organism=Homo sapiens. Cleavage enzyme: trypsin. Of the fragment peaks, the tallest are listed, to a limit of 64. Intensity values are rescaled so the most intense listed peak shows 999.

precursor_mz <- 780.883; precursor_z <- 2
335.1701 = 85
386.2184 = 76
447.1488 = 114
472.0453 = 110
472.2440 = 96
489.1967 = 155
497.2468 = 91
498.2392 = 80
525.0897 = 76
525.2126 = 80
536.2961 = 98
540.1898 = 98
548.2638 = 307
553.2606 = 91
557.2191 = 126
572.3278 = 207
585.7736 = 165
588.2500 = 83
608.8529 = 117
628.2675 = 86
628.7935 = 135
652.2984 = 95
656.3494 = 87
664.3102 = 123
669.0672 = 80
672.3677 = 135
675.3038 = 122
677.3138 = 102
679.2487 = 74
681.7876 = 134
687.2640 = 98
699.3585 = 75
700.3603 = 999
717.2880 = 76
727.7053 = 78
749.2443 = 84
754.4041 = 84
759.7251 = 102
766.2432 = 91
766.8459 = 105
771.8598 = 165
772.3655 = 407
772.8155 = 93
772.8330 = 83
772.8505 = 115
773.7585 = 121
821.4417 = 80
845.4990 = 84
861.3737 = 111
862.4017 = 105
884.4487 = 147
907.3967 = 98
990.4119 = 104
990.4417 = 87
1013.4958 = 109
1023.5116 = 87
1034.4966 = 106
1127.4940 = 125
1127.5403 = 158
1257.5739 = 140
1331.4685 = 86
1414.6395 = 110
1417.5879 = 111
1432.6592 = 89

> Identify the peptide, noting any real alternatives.
RVESVEPSENEASK
Chance of being right: 99%

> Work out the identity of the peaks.
472.2440 (b4); 498.2392 (b9-H2O++); 548.2638 (y5); 557.2191 (int. PSENE); 628.7935 (b11++); 664.3102 (b12++); 672.3677 (a6); 677.3138 (y6); 700.3603 (b6); 771.8598 (prec-H2O++); 772.3655 (prec-NH3++); 884.4487 (b8); 990.4417 (y9); 1013.4958 (b9); 1127.5403 (b10); 1414.6395 (b13)